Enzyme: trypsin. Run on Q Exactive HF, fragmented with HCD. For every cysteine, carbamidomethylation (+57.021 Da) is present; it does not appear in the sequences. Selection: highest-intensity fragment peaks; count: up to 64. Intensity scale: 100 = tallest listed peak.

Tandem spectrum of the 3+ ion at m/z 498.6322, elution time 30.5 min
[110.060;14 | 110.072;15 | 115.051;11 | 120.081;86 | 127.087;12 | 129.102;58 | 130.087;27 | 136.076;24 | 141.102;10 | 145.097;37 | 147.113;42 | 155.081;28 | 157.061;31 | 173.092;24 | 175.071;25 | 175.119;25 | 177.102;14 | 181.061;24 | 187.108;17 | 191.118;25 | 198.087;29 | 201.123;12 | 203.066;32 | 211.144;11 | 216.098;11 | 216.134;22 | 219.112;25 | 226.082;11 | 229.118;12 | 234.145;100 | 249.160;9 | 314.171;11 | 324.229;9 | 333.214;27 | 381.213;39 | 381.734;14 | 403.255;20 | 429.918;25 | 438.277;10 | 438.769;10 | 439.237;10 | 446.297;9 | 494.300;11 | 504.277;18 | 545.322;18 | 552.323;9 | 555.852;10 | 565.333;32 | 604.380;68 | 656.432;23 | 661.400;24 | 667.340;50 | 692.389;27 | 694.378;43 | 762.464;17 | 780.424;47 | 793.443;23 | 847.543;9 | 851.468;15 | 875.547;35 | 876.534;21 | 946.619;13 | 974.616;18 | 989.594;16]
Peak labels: 147.113 -> y(1); 234.145 -> y(2); 333.214 -> y(3); 446.297 -> y(4); 656.432 -> y(6); 555.852 -> y(10)++; 604.380 -> y(11)++; 403.255 -> y(11)+++; 661.400 -> y(12)++; 173.092 -> b(2); 129.102 -> y(1)-H2O; 130.087 -> y(1)-NH3; 216.134 -> y(2)-H2O; 155.081 -> b(2)-H2O; 145.097 -> a(2); 324.229 -> internal-IPL; 552.323 -> internal-PANRI
Top candidate: ATNPANRIPLLVSK (very high, 99%)
Modified residues: none | Molecular formula: C66H116N20O19 | Bond coverage: 8 of 13 | Measured neutral mass: 1492.875 Da